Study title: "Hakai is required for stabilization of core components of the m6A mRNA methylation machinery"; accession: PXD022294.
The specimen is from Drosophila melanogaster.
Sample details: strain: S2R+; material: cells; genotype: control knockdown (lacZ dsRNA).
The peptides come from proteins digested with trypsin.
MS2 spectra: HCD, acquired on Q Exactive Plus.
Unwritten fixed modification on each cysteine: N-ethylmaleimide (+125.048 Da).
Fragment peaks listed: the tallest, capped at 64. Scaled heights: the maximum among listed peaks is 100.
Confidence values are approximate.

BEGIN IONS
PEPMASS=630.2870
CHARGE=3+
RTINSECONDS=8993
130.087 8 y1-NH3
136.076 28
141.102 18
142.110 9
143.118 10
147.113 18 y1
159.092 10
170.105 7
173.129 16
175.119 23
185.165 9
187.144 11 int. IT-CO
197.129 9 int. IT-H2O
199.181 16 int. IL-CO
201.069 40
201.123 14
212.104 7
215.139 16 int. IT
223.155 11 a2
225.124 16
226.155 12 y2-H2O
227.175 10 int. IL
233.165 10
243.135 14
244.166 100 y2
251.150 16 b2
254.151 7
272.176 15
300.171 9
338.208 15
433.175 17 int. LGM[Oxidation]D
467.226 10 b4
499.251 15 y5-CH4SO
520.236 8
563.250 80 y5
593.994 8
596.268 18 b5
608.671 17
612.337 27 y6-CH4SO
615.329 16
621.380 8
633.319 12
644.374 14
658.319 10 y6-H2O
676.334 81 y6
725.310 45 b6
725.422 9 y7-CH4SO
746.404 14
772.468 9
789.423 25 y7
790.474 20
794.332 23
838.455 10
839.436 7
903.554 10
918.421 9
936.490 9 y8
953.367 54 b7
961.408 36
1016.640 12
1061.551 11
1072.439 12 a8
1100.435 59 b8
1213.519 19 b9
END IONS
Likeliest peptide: HITDEECFILGM[Oxidation]DPK [99%]
Elemental formula: C82H125N19O28S2 | Theoretical neutral mass: 1887.8383 Da | Precursor mass error: +0.5 ppm | Intensity explained: 58% | Bond coverage: 10 of 14